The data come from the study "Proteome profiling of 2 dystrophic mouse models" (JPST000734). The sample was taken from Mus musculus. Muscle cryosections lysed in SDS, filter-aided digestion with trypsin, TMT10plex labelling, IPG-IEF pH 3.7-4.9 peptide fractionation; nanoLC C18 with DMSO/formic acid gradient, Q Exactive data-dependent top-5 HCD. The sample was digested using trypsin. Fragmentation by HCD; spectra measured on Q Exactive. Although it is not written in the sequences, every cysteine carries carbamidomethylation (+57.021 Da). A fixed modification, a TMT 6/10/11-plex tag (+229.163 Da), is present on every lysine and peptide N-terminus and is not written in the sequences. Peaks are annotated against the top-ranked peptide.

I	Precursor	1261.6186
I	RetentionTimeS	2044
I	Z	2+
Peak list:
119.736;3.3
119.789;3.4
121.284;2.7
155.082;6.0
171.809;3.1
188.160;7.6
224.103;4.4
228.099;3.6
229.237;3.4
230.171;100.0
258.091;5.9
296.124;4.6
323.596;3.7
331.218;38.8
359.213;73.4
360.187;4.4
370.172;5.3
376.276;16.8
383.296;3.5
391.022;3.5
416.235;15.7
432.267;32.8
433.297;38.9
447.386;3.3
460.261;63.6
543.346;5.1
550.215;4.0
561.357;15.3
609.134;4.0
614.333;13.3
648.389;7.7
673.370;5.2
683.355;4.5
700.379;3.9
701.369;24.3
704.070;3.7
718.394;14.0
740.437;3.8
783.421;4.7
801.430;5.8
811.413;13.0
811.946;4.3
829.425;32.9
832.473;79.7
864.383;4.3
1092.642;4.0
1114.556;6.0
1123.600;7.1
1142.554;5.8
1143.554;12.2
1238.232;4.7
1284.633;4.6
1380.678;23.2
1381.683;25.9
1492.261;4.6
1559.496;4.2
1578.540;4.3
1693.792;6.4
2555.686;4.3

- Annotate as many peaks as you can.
  155.082 PG internal, 230.171 whole tag, 258.091 PC internal, 331.218 a1, 359.213 b1, 370.172 PGSQ internal, 376.276 y1, 432.267 a2, 433.297 y2, 460.261 b2, 543.346 y3-H2O, 561.357 y3, 614.333 b4, 648.389 y4, 673.370 a5, 683.355 b5-H2O, 701.369 b5, 718.394 y5-NH3, 801.430 a6, 811.413 b6-H2O, 829.425 b6, 832.473 y6, 1114.556 a9, 1123.600 y9, 1142.554 b9, 1380.678 y11, 1381.683 y11 M+1, 1693.792 y14

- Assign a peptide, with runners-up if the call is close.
  ETPGSQPSEPCSGFPSSQGK
Confidence in the match: 99%

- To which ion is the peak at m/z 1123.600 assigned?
  m/z 1123.600 is labelled y9, which refers to the last 9 residues (SGFPSSQGK), charge 1+.

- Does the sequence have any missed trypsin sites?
  It has none.

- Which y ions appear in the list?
  y1, y2, y3, y4, y6, y9, y11 and y14.

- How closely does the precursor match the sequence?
  Error in ppm: +2.6 (calculated m/z 1261.6153).